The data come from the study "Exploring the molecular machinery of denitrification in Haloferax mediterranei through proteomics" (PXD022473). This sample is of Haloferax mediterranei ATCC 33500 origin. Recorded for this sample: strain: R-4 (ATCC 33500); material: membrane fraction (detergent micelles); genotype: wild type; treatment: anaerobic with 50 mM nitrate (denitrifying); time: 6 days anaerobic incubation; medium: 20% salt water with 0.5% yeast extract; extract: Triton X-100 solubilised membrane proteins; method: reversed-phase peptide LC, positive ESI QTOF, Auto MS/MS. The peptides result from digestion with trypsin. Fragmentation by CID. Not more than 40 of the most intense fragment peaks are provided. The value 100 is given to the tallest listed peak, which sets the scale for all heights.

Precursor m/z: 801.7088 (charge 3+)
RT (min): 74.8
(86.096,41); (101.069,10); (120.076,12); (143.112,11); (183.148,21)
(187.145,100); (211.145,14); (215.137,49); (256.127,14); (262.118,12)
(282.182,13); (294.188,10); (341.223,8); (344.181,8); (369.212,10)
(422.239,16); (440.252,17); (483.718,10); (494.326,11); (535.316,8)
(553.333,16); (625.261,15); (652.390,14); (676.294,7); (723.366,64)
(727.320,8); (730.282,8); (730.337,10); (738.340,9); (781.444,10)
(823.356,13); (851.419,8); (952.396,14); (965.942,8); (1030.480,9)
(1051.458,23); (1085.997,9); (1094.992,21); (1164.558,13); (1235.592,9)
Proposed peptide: TIEENLDELHDGSVIIYDGDR
Confidence: 90%
Mods: none
Molecular formula: C102H159N27O40
Explained intensity: 43%
Cleavages seen: 7 of 20
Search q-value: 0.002
Taxon: Haloferax mediterranei
What each peak is:
(86.096,41) = imm(L/I); (101.069,10) = ?; (120.076,12) = ?; (143.112,11) = ?; (183.148,21) = ?
(187.145,100) = a2; (211.145,14) = ?; (215.137,49) = b2; (256.127,14) = ?; (262.118,12) = ?
(282.182,13) = ?; (294.188,10) = ?; (341.223,8) = ?; (344.181,8) = b3; (369.212,10) = ?
(422.239,16) = ?; (440.252,17) = ?; (483.718,10) = ?; (494.326,11) = ?; (535.316,8) = ?
(553.333,16) = ?; (625.261,15) = y5; (652.390,14) = ?; (676.294,7) = ?; (723.366,64) = ?
(727.320,8) = b13^2; (730.282,8) = ?; (730.337,10) = y19^3; (738.340,9) = y6; (781.444,10) = ?
(823.356,13) = ?; (851.419,8) = y7; (952.396,14) = ?; (965.942,8) = y17^2; (1030.480,9) = y18^2
(1051.458,23) = ?; (1085.997,9) = y19-H2O^2; (1094.992,21) = y19^2; (1164.558,13) = ?; (1235.592,9) = ?
Probably co-isolated: SAPIALVEFEDEQR/2 at m/z 802.40, with b3 256.127; b4 369.212; b6 553.333; b8 781.444; y6 823.356; y7 952.396; y8 1051.458